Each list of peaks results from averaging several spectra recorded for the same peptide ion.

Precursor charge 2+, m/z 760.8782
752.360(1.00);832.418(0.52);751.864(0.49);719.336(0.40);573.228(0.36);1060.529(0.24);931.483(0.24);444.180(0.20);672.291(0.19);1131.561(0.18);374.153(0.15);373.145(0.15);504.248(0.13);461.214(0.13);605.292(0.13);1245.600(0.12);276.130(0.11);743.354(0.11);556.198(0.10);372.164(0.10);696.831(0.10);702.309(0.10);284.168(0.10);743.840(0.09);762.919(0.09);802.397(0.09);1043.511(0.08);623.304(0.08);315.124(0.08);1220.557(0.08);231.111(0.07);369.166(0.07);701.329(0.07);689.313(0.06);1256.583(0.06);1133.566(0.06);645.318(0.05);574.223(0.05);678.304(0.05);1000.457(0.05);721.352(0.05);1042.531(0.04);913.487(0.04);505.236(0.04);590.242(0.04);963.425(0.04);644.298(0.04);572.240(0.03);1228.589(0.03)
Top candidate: QFNAEVLNTGYHK (firm, 99%)
Molecular formula: C68H101N19O21; Monoisotopic mass: 1519.7419 Da; Backbone bonds with an ion: 10 of 12
Peak annotations: 284.168 -> y2 +HK, 504.248 -> y4 +GY, 605.292 -> y5 +T, 719.336 -> y6 +N, 832.418 -> y7 +L, 931.483 -> y8 +V, 1060.529 -> y9 +E, 1131.561 -> y10 +A, 1245.600 -> y11 +N, 623.304 -> y11++, 696.831 -> y12++ +F, 276.130 -> b2 +QF, 590.242 -> b5 +NAE, 689.313 -> b6 +V, 802.397 -> b7 +L, 701.329 -> y6-H2O, 702.309 -> y6-NH3, 372.164 -> b3-H2O, 373.145 -> b3-NH3, 444.180 -> b4-NH3, 572.240 -> b5-H2O, 672.291 -> b6-NH3, 1000.457 -> b9-NH3, 751.864 -> precursor-H2O++, 752.360 -> precursor-NH3++, 315.124 -> NAE internal

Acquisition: The sample is from Zea mays. Fragmented by CID.